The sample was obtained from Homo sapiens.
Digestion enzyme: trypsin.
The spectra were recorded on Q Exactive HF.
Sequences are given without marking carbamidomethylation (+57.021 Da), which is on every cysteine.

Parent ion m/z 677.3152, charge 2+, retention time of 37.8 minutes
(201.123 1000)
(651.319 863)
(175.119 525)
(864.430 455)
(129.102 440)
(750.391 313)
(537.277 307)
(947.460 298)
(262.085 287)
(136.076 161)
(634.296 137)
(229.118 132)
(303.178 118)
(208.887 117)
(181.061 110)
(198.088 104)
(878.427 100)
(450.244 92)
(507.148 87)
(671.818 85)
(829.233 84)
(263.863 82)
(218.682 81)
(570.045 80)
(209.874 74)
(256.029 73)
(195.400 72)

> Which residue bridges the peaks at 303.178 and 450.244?
A gap of 147.066 fits phenylalanine (F), residue mass 147.068.

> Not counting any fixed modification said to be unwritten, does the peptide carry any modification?
The answer is yes: oxidation on M4.

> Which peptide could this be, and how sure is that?
DLNM[Oxidation]NVNSFQR, firm, 99%

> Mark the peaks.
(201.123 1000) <a2>
(651.319 863) <y5>
(175.119 525) <y1>
(864.430 455) <y7>
(129.102 440) <unknown>
(750.391 313) <y6>
(537.277 307) <y4>
(947.460 298) <unknown>
(262.085 287) <int NM[Oxidation]>
(136.076 161) <unknown>
(634.296 137) <y5-NH3>
(229.118 132) <b2>
(303.178 118) <y2>
(208.887 117) <unknown>
(181.061 110) <unknown>
(198.088 104) <unknown>
(878.427 100) <unknown>
(450.244 92) <y3>
(507.148 87) <unknown>
(671.818 85) <unknown>
(829.233 84) <unknown>
(263.863 82) <unknown>
(218.682 81) <unknown>
(570.045 80) <unknown>
(209.874 74) <unknown>
(256.029 73) <unknown>
(195.400 72) <unknown>

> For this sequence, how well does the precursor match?
Against the calculated m/z of 677.3144, the error is +1.1 ppm.